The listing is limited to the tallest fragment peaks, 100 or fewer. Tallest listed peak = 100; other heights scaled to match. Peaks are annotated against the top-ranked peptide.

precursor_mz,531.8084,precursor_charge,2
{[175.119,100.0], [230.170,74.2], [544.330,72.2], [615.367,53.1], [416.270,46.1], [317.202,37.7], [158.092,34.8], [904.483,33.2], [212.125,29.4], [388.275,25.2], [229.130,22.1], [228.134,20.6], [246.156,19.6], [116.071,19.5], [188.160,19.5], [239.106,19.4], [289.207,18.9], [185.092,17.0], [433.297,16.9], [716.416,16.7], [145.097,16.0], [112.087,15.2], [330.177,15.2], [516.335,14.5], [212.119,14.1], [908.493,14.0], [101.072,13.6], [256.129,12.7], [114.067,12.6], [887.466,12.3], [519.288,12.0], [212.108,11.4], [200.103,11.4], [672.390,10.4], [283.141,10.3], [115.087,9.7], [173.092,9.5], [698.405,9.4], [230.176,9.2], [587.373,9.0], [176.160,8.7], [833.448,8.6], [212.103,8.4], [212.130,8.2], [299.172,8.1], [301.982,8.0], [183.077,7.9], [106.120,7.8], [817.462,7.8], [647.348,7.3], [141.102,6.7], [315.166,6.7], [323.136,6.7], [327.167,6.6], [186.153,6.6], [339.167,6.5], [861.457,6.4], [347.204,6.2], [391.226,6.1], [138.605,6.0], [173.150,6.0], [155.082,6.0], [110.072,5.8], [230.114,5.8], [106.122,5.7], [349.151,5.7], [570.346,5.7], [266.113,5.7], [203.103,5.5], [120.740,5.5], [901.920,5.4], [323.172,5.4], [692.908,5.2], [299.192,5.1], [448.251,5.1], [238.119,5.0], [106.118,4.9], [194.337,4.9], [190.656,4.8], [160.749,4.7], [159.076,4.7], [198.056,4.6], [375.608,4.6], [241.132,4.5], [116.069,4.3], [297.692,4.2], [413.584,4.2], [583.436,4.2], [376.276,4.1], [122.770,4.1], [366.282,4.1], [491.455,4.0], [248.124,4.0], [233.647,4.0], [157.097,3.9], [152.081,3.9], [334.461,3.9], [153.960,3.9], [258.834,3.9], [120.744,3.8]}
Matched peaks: 175.119 y1 +R | 246.156 y2 +A | 347.204 y3 +T | 448.251 y4 +T | 519.288 y5 +A | 647.348 y6 +Q | 317.202 b1 +(+229.16)-S | 416.270 b2 +V | 544.330 b3 +Q | 615.367 b4 +A | 716.416 b5 +T | 817.462 b6 +T | 158.092 y1-NH3 | 229.130 y2-NH3 | 330.177 y3-NH3 | 698.405 b5-H2O | 289.207 a1 | 388.275 a2 | 516.335 a3 | 587.373 a4 | 145.097 internal AT-CO | 155.082 internal AT-H2O | 173.092 internal AT | 185.092 internal TT-H2O | 200.103 internal QA | 203.103 internal TT | 228.134 internal VQ | 299.172 internal VQA | 101.072 immonium Q | 112.087 immonium R-NH3 | 230.170 whole tag
Proposed peptides:
- (+229.16)-SVQATTAR | near certain, 99%
Modified residues: a TMT 6/10/11-plex tag on the N-terminus | Molecular formula: C41[13C]4H80N13[15N]O15 | Monoisotopic mass: 1061.6032 Da | Share of listed intensity explained: 57% | Bond coverage: 7 of 7 | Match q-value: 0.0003 | Source protein: DNA replication licensing factor Mcm6 (Mcm6, Q9V461) | Location: 294-301 | Protein's organism: Drosophila melanogaster | Measured neutral mass: 1061.602 Da | Specificity: one end was not made by the enzyme

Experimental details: Organism(s): Drosophila melanogaster. The proteins had been digested by trypsin. Fragmented using HCD.